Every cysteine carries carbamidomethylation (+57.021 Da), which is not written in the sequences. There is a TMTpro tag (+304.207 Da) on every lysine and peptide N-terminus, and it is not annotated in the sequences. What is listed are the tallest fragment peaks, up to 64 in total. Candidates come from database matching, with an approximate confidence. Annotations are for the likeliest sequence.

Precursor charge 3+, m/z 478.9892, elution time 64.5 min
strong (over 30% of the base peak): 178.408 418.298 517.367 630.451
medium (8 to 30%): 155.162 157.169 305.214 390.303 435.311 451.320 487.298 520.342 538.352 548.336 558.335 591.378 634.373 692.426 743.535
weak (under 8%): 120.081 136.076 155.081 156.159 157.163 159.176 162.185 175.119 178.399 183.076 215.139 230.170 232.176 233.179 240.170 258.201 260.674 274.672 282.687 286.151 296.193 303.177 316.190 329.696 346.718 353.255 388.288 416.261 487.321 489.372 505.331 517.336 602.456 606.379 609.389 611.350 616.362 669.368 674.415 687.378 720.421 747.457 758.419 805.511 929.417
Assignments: no assignments
Likeliest peptide: unassigned

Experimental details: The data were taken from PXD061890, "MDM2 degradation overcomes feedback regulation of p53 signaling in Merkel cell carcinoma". The sample material stems from Homo sapiens. Proteolysis was carried out with trypsin. Recorded with HCD fragmentation (instrument: Orbitrap Fusion Lumos).